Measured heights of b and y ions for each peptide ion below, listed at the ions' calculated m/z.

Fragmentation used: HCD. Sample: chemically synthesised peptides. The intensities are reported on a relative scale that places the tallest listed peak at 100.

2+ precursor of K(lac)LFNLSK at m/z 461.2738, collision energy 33
-----
[147.113, 23] "y1"
[234.145, 58] "y2"
[314.207, 26] "b2"
[347.229, 29] "y3"
[461.272, 57] "y4"
[461.276, 57] "b3"
[575.319, 13] "b4"
[608.340, 100] "y5"
[688.403, 6] "b5"
[721.424, 55] "y6"
[775.435, 4] "b6"
-----

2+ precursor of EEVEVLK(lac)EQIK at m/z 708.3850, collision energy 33
-----
[147.113, 23] "y1"
[259.092, 78] "b2"
[260.197, 13] "y2"
[358.161, 21] "b3"
[388.255, 13] "y3"
[415.753, 5] "y6(2+)"
[487.203, 14] "b4"
[517.298, 28] "y4"
[586.272, 4] "b5"
[717.414, 72] "y5"
[830.498, 100] "y6"
[929.567, 59] "y7"
[1058.609, 51] "y8"
[1157.678, 30] "y9"
-----

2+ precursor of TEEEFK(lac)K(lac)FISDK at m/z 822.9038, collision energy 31
-----
[147.113, 34] "y1"
[231.098, 100] "b2"
[262.140, 62] "y2"
[349.172, 81] "y3"
[360.140, 29] "b3"
[462.256, 32] "y4"
[489.183, 10] "b4"
[505.282, 1] "y7(2+)"
[578.816, 2] "y8(2+)"
[609.324, 54] "y5"
[636.251, 1] "b5"
[809.440, 47] "y6"
[836.367, 5] "b6"
[1009.556, 20] "y7"
[1036.483, 1] "b7"
[1156.625, 28] "y8"
[1183.552, 1] "b8"
[1285.667, 12] "y9"
[1296.636, 3] "b9"
[1414.710, 20] "y10"
-----

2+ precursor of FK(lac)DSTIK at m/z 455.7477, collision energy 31
-----
[147.113, 76] "y1"
[260.197, 16] "y2"
[348.192, 26] "b2"
[361.245, 3] "y3"
[382.213, 9] "y6(2+)"
[448.277, 29] "y4"
[463.219, 16] "b3"
[550.251, 4] "b4"
[563.304, 100] "y5"
[651.298, 6] "b5"
[763.420, 64] "y6"
-----

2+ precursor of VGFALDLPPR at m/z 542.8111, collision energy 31
-----
[157.097, 100] "b2"
[175.119, 28] "y1"
[299.171, 2] "y5(2+)"
[304.166, 16] "b3"
[355.713, 1] "y6(2+)"
[369.224, 36] "y3"
[375.203, 6] "b4"
[482.309, 35] "y4"
[597.336, 31] "y5"
[603.314, 2] "b6"
[710.420, 24] "y6"
[781.457, 23] "y7"
[928.525, 4] "y8"
[985.547, 13] "y9"
-----

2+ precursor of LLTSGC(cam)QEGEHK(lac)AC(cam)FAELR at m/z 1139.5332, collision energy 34
-----
[175.119, 100] "y1"
[227.175, 52] "b2"
[288.203, 97] "y2"
[328.223, 18] "b3"
[417.246, 27] "y3"
[488.283, 44] "y4"
[635.351, 43] "y5"
[823.883, 76] "y13(2+)"
[1389.658, 38] "y11"
-----

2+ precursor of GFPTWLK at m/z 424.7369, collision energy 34
-----
[147.113, 59] "y1"
[205.097, 21] "b2"
[260.197, 60] "y2"
[322.692, 72] "y5(2+)"
[446.276, 68] "y3"
[547.324, 100] "y4"
[644.377, 100] "y5"
-----

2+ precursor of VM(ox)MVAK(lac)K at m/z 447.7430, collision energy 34
-----
[147.113, 34] "y1"
[247.111, 43] "b2"
[347.229, 77] "y2"
[378.152, 25] "b3"
[398.209, 12] "y6(2+)"
[418.266, 95] "y3"
[477.220, 1] "b4"
[517.334, 60] "y4"
[548.257, 1] "b5"
[648.375, 100] "y5"
[795.410, 27] "y6"
-----

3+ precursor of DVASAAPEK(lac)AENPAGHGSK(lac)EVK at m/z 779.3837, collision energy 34
-----
[147.113, 24] "y1"
[215.103, 78] "b2"
[246.181, 16] "y2"
[286.140, 37] "b3"
[373.172, 8] "b4"
[375.224, 14] "y3"
[444.209, 13] "b5"
[515.246, 15] "b6"
[541.285, 6] "y10(2+)"
[575.340, 6] "y4"
[662.372, 6] "y5"
[698.347, 13] "y13(2+)"
[719.393, 25] "y6"
[741.341, 23] "b8"
[798.405, 21] "y14(2+)"
[856.452, 16] "y7"
[862.926, 10] "y15(2+)"
[911.453, 100] "y16(2+)"
[913.474, 29] "y8"
[946.971, 23] "y17(2+)"
[982.490, 5] "y18(2+)"
[984.511, 12] "y9"
[1026.006, 5] "y19(2+)"
[1081.564, 80] "y10"
[1195.607, 27] "y11"
[1324.649, 25] "y12"
[1395.686, 28] "y13"
[1595.802, 8] "y14"
[1821.898, 5] "y16"
-----